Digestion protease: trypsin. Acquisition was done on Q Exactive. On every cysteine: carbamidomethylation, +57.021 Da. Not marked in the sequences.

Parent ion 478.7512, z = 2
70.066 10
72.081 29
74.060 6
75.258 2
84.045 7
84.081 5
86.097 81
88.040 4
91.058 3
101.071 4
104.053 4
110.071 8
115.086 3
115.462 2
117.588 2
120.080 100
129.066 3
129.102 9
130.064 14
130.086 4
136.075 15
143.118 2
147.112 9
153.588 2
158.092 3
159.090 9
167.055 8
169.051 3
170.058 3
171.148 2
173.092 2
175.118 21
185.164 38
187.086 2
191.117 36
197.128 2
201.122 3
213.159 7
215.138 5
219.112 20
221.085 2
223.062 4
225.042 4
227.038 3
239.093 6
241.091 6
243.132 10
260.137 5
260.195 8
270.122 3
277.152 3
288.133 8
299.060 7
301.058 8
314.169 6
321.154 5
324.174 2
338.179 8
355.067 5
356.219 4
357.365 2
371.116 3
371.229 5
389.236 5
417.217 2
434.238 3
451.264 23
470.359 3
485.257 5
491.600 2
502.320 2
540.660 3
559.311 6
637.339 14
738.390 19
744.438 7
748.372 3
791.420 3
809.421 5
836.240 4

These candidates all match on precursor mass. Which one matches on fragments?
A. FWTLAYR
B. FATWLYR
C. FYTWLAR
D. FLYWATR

B fits best.

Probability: 99%
Labelled peaks: 74.060 imm. T | 86.097 imm. L/I | 120.080 imm. F | 136.075 imm. Y | 158.092 y1-NH3 | 159.090 imm. W | 173.092 AT internal | 175.118 y1 | 191.117 a2 | 219.112 b2 | 260.137 TW-CO internal | 270.122 TW-H2O internal | 277.152 LY internal | 288.133 TW internal | 321.154 y2-NH3 | 338.179 y2 | 434.238 y3-NH3 | 451.264 y3 | 637.339 y4 | 738.390 y5 | 791.420 y6-H2O | 809.421 y6